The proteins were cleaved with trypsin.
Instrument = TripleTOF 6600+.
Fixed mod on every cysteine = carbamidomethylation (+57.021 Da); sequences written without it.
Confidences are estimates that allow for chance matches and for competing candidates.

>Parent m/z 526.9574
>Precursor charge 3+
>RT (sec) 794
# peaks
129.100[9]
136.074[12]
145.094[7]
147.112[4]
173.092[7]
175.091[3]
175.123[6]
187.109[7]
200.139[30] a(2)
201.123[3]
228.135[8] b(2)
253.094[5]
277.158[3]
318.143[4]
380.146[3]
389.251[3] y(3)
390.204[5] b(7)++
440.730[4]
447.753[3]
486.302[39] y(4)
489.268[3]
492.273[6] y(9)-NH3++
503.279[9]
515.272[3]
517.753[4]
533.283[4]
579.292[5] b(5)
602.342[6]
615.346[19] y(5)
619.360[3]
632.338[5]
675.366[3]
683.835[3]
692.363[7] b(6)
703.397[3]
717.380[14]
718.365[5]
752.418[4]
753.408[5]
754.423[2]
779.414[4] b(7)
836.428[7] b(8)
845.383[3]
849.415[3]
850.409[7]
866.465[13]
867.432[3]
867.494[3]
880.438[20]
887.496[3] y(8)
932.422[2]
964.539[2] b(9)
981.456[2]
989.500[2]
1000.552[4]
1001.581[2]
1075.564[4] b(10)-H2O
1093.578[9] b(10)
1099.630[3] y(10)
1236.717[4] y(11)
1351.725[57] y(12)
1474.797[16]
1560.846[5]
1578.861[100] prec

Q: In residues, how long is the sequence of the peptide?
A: Residue count: 14.

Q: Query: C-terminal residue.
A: Arginine, i.e. R.

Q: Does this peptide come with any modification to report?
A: No reportable modification.

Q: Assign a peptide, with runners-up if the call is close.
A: NIDHVLSGKEPLTR, very strong

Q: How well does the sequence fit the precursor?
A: The expected m/z is 526.9581, making the error -1.4 ppm.